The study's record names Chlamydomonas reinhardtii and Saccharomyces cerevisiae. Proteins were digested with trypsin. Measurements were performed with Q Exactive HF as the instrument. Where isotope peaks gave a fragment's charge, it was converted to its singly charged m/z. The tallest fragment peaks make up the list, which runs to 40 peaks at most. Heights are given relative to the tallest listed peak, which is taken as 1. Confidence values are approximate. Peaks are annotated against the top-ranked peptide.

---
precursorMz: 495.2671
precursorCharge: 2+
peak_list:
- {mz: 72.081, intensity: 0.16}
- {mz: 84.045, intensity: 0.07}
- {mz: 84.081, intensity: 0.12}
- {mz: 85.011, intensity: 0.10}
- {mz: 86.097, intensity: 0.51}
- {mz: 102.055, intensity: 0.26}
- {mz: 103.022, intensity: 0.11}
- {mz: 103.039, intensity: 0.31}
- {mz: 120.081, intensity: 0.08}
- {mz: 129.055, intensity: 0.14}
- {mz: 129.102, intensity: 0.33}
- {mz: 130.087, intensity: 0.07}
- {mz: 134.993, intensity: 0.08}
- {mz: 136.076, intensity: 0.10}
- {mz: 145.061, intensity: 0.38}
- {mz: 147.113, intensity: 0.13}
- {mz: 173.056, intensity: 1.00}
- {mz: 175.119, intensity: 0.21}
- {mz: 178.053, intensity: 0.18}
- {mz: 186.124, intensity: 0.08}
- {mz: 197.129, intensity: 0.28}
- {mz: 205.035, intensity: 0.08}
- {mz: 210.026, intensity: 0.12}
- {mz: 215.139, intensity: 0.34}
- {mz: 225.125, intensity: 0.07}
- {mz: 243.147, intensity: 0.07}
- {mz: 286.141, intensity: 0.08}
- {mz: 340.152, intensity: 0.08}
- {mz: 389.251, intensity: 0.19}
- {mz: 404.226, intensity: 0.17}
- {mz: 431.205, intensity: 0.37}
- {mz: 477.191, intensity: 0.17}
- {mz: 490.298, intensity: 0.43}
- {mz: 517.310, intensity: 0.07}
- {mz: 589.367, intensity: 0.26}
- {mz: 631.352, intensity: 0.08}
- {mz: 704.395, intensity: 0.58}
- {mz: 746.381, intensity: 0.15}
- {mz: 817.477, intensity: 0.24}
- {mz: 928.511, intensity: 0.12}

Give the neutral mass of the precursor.
988.520 Da. Working: subtract the proton mass 1.00728 from the m/z, then multiply by 2.

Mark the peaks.
* 147.113 = y1+
* 389.251 = y4+
* 490.298 = y5+
* 589.367 = y6+
* 704.395 = y7+
* 817.477 = y8+
* 173.056 = b1+
* 286.141 = b2+
* 129.102 = y1-H2O+
* 130.087 = y1-NH3+
* 145.061 = a1+
* 186.124 = int(GK)
* 243.147 = int(GGK)
* 72.081 = immonium V
* 84.045 = immonium E-H2O
* 84.081 = immonium K-NH3
* 86.097 = immonium L/I
* 102.055 = immonium E

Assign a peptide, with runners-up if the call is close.
[Carbamyl]-EIDVTGGKK
Conf.: very likely

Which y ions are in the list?
y1, y4, y5, y6, y7 and y8.

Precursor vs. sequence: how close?
Calculated m/z: 495.2667; error: +0.7 ppm.

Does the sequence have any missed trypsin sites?
Yes, 1: after K8.

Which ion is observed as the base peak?
m/z 173.056: b1+, the first residue (E), charge 1+.